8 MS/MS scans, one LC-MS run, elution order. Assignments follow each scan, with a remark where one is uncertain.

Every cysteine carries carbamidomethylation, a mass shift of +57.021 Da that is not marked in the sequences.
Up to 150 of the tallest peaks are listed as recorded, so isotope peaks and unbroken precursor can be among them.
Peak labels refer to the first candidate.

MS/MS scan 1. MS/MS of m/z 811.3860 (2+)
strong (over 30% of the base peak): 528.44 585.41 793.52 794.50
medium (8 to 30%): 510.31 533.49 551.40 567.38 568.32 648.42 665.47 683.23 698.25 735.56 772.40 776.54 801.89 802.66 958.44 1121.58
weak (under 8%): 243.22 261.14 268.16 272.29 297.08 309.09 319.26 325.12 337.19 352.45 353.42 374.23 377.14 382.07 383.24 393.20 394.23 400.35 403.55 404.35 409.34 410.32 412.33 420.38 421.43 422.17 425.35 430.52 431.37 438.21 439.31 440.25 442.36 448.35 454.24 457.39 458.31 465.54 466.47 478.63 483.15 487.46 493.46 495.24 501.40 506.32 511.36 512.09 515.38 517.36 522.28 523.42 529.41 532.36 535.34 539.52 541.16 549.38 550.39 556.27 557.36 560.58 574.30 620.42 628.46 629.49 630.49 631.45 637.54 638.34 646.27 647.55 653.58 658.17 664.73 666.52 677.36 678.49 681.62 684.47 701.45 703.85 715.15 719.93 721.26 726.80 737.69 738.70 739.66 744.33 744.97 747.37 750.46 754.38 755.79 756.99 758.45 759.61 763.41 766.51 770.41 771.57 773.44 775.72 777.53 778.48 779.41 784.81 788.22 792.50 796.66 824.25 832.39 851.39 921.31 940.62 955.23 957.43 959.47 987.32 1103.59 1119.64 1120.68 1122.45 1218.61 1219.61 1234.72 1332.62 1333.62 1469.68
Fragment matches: 523.42 = y(5)-H2O | 646.27 = b(7)-H2O | 683.23 = y(6)-H2O | 701.45 = y(6) | 735.56 = b(14)++ | 772.40 = y(7) | 773.44 = y(7) iso1 | 802.66 = precursor-H2O++ | 832.39 = b(8)-H2O | 958.44 = y(8) | 959.47 = y(8) iso1 | 1121.58 = y(9) | 1122.45 = y(9) iso1 | 1234.72 = y(10) | 1332.62 = b(13) | 1333.62 = b(13) iso1
Peptide matches: {"AGSTALYWACHGGHK(+6)": "good"}
Protein: Osteoclast-stimulating factor 1 (Ostf1, Q62422); Organism: Mus musculus; Order taken from the database: A1-A5, C10-G13

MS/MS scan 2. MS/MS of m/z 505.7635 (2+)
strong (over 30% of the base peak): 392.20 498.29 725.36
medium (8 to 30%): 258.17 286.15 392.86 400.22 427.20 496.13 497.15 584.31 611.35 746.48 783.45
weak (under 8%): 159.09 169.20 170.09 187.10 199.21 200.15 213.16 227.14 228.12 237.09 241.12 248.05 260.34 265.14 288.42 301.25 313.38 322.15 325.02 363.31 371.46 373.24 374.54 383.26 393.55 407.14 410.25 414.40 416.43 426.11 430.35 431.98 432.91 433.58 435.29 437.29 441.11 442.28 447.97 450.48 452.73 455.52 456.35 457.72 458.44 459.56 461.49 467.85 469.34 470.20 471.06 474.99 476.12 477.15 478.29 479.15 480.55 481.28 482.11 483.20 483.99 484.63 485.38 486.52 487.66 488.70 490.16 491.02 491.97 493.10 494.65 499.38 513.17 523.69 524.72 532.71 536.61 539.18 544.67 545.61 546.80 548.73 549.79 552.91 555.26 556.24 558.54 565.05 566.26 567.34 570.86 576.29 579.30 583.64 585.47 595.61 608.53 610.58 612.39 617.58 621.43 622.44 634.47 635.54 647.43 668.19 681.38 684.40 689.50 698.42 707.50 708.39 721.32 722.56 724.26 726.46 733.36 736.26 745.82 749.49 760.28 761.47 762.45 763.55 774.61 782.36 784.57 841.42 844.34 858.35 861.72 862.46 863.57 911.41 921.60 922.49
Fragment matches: 258.17 = a(2) | 286.15 = b(2) | 400.22 = b(3) | 427.20 = y(3) | 481.28 = y(4)-NH3 | 498.29 = y(4) | 499.38 = y(4) iso1 | 567.34 = b(5)-NH3 | 584.31 = b(5) | 585.47 = b(5) iso1 | 611.35 = y(5) | 612.39 = y(5) iso1 | 681.38 = b(6)-NH3 | 698.42 = b(6) | 708.39 = y(6)-NH3 | 725.36 = y(6) | 726.46 = y(6) iso1 | 911.41 = y(7)
Peptide matches: {"VWNLANCK(+6)": "firm"}
Protein: Small ribosomal subunit protein RACK1 (Rack1, P68040); Organism: Mus musculus; Order taken from the database: C7-K8

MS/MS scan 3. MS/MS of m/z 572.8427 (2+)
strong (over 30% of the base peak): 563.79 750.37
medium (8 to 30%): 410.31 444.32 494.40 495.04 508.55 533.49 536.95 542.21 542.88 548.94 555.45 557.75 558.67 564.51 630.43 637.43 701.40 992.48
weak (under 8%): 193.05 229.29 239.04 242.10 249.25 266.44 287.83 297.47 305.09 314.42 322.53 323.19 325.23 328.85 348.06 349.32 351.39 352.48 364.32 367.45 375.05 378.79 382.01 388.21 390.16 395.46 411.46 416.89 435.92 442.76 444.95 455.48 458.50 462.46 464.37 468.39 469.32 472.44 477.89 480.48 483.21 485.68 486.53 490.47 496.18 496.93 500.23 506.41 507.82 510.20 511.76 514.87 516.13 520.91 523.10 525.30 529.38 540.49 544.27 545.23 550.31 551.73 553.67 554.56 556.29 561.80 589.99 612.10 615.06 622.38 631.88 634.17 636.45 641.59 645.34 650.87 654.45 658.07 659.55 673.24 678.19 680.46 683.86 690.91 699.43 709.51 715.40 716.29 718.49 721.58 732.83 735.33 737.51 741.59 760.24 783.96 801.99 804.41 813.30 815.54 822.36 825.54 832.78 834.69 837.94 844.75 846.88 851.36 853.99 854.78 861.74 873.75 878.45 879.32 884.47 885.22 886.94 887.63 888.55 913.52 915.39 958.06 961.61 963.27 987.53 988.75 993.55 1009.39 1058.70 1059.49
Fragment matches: 323.19 = y(3) | 410.31 = y(4) | 411.46 = y(4) iso1 | 444.32 = y(8)++ | 495.04 = y(9)++ | 508.55 = b(5) | 563.79 = precursor-H2O++ | 622.38 = b(6) | 637.43 = y(6) | 718.49 = b(7)-NH3 | 735.33 = b(7) | 750.37 = y(7) | 804.41 = b(8)-H2O | 822.36 = b(8) | 887.63 = y(8) | 888.55 = y(8) iso1 | 988.75 = y(9) | 992.48 = b(10) | 993.55 = b(10) iso1
Peptide matches: {"GVTHLNISGLK(+6)": "firm"}
Protein: Prolow-density lipoprotein receptor-related protein 1 (Lrp1, Q91ZX7); Organism: Mus musculus; Order taken from the database: G1-V2, G9-L10

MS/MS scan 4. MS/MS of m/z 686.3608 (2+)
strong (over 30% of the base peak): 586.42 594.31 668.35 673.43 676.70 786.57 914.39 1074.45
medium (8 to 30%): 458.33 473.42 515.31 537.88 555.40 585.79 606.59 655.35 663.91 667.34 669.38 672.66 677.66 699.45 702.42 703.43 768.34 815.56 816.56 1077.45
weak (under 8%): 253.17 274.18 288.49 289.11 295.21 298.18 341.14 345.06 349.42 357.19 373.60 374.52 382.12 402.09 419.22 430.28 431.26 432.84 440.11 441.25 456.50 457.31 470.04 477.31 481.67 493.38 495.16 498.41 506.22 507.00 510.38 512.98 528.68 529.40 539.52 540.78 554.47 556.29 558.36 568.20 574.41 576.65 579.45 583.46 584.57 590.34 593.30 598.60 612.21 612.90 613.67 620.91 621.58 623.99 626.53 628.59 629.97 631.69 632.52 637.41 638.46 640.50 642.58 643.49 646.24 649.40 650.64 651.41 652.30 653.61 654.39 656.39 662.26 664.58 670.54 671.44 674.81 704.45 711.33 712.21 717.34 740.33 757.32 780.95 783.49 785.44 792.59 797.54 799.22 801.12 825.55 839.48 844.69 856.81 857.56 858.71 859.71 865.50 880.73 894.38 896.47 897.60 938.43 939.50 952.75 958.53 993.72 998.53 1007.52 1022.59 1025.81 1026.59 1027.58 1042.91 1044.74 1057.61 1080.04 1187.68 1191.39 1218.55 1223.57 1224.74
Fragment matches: 295.21 = y(2) | 430.28 = a(4) | 458.33 = y(3) or b(4) | 515.31 = b(5) | 537.88 = y(9)++ | 586.42 = y(4) or b(6) | 594.31 = y(10)++ | 655.35 = y(5)-H2O | 673.43 = y(5) | 699.45 = b(7) | 768.34 = b(8)-H2O or y(6)-H2O | 786.57 = y(6) | 839.48 = y(7)-H2O | 857.56 = y(7) | 914.39 = y(8) | 1074.45 = y(9) | 1077.45 = b(10) | 1187.68 = y(10)
Peptide matches: {"IAICGAISQYNR(+6)": "firm"}
Protein: Prostaglandin reductase 1 (Ptgr1, Q91YR9); Organism: Mus musculus; Order taken from the database: I1-A2, S8-Y10, N11-R12

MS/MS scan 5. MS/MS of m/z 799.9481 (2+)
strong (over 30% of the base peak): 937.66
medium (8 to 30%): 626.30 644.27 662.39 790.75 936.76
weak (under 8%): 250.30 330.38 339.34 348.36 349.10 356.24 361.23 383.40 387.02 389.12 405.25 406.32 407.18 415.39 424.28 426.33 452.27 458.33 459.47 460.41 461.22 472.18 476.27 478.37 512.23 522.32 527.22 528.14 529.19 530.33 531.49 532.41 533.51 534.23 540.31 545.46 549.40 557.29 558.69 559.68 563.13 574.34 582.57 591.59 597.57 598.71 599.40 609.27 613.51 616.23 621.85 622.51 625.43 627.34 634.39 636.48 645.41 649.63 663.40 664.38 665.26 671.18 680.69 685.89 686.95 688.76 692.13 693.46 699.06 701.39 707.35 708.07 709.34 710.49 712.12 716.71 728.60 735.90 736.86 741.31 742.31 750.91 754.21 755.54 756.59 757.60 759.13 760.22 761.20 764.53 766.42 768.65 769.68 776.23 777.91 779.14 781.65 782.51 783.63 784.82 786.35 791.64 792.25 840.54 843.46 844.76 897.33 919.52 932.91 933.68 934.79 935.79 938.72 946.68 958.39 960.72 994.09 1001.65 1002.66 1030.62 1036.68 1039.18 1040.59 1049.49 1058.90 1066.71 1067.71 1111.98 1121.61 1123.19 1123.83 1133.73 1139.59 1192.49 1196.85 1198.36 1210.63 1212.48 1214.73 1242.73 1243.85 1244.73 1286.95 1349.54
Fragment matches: 460.41 = y(4) | 461.22 = y(4) iso1 | 644.27 = b(7)-H2O | 645.41 = b(7)-H2O iso1 | 662.39 = b(7) | 663.40 = b(7) iso1 | 790.75 = precursor-H2O++ | 937.66 = y(9) | 938.72 = y(9) iso1 | 1036.68 = y(10) | 1123.83 = y(11) | 1139.59 = b(12)
Peptide matches: {"AGPYSSVPPPSVPLPK(+6)": "firm"}
Protein: Nucleolar and coiled-body phosphoprotein 1 (Nolc1, E9Q5C9); Organism: Mus musculus; Order taken from the database: A1-S5, P8-V12, P13-K16

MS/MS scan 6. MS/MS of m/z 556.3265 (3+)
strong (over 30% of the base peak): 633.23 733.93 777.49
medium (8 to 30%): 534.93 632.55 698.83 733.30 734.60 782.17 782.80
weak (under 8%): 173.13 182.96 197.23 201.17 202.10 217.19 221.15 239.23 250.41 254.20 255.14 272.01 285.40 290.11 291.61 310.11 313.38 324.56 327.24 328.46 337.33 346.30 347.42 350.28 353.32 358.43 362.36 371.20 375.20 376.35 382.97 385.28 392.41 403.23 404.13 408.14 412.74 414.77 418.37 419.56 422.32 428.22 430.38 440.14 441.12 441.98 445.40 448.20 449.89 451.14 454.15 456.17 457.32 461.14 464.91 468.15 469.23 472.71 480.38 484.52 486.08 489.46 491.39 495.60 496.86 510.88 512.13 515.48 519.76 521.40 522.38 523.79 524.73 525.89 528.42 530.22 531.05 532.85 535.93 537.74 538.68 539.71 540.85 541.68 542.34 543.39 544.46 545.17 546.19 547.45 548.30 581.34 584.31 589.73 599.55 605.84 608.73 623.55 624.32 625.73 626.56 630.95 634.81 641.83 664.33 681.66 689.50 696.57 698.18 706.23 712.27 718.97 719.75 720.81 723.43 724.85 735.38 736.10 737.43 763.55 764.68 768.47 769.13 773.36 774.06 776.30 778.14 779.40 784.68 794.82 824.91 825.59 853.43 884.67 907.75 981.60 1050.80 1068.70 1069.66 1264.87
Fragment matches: 173.13 = a(2) | 201.17 = b(2) | 254.20 = b(3)-H2O | 272.01 = b(3) | 362.36 = y(6)++ | 375.20 = a(4) | 403.23 = b(4) | 404.13 = b(4) iso1 | 525.89 = y(9)-H2O++ | 534.93 = y(9)++ | 599.55 = b(6) | 633.23 = y(11)++ | 698.83 = y(12)++ | 723.43 = y(6) | 733.93 = y(13)++ | 768.47 = y(14)-H2O++ | 777.49 = y(14)++ | 1068.70 = y(9) | 1069.66 = y(9) iso1
Peptide matches: {"LSAMPVPFTPELK(+6)PK(+6)": "good"}
Protein: High mobility group nucleosome-binding domain-containing protein 5 (Hmgn5, Q9JL35); Organism: Mus musculus; Order taken from the database: P5-V6, P7-T9, P10-K15

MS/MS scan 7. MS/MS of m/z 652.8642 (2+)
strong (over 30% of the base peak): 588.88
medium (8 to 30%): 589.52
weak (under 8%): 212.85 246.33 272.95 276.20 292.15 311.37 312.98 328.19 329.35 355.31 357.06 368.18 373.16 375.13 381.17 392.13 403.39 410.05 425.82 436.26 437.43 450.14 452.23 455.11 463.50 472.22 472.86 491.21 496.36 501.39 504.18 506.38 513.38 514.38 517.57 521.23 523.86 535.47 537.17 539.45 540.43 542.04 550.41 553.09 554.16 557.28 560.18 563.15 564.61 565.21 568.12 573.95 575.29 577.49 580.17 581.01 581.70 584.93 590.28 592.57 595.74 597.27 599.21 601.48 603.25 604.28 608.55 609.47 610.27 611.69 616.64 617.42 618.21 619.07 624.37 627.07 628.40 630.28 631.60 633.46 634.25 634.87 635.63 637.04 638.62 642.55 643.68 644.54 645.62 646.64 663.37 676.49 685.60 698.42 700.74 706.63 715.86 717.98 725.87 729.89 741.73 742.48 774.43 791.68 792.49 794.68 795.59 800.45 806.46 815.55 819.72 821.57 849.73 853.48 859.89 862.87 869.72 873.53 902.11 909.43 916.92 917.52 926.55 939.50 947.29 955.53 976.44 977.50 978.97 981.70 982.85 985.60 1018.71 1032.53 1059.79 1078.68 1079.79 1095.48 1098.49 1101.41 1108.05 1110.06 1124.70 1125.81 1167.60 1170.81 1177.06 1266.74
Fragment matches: 588.88 = y(9)++ | 635.63 = a(7) | 1079.79 = y(8)
Peptide matches: {"GAPPLQVQWFR(+6)": "tentative"}

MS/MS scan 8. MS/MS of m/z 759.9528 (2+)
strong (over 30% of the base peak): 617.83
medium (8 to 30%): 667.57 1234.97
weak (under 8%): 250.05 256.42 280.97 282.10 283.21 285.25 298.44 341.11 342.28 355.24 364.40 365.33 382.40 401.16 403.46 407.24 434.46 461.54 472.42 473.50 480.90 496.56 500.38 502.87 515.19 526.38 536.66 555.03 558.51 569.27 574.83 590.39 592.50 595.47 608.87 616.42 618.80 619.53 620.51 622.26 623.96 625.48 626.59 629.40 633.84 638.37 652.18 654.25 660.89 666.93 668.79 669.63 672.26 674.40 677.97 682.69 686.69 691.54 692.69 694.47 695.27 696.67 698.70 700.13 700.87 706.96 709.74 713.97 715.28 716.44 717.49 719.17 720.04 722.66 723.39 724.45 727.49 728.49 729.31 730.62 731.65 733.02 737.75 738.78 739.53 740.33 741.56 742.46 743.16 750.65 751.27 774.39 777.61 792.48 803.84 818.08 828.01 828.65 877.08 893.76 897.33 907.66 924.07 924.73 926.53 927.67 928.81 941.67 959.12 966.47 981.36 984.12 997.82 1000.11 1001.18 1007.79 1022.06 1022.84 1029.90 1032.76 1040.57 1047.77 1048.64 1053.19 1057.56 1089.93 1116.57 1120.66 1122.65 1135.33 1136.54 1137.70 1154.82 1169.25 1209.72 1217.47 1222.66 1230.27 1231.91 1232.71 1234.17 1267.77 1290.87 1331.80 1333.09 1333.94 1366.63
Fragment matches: 592.50 = b(6) | 617.83 = y(11)++ | 667.57 = y(12)++ | 691.54 = b(7) | 692.69 = b(7) iso1 | 828.65 = y(7) | 1234.97 = y(11)
Peptide matches: {"GQVPPLVTTNFLVK(+6)": "good"}
Protein: SEC24 homolog C, COPII coat complex component (Sec24c, G3X972); Organism: Mus musculus; Order taken from the database: G1-Q2, P4-L6, T8-K14

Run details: Species sampled: Mus musculus. Sample details: strain: TtT/GF; material: cultured cells; silac mix: vehicle (light) and SB431542 TGFβ receptor I inhibitor (heavy); fraction: fraction 14. Protease: trypsin. The instrument used was LTQ Orbitrap. Fragments were measured at unit resolution, so match them within 0.5 m/z.